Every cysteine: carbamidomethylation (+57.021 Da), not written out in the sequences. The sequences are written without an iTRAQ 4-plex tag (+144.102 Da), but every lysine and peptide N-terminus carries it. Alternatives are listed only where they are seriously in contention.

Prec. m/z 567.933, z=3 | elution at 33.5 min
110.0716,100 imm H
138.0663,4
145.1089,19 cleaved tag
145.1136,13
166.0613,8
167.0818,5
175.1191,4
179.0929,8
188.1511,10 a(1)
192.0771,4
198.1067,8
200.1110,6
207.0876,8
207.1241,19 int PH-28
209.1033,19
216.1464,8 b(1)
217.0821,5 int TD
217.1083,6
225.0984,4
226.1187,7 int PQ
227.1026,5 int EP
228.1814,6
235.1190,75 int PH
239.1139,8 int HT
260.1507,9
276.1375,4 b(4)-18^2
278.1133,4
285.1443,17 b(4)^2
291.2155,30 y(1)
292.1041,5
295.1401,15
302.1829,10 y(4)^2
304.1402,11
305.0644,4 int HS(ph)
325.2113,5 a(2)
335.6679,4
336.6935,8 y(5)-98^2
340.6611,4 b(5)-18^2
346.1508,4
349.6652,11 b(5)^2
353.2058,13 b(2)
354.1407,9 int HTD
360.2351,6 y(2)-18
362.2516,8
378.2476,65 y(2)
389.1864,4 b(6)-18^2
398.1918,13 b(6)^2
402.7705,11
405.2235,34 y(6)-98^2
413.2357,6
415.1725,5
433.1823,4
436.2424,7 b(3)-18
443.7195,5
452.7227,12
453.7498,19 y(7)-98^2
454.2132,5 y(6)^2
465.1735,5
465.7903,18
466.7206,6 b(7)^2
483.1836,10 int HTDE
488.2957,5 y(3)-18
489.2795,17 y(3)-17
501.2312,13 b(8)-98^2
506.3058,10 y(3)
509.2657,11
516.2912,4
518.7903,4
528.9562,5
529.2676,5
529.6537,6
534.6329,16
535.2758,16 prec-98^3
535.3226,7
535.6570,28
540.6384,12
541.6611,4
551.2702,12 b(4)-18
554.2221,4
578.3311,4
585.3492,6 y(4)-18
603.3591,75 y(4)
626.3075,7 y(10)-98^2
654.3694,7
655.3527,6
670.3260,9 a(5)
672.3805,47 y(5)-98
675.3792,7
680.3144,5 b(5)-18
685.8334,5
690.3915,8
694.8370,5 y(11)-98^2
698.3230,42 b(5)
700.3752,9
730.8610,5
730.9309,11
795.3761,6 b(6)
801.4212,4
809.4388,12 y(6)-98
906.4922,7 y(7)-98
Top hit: AHTDEPHS(ph)PQSK, probability 0.99
Elemental formula: C63[13C]6H109N20[15N]2O26P; Calculated mass: 1700.7763 Da; From protein: Zinc phosphodiesterase ELAC protein 2 (Elac2, Q80Y81); Protein positions: 808-819; Order taken from the database: T3-D4

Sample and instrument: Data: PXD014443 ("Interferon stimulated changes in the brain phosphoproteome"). In terms of species, the sample is from Mus musculus. The proteins were cleaved with trypsin. Data acquired on Q Exactive.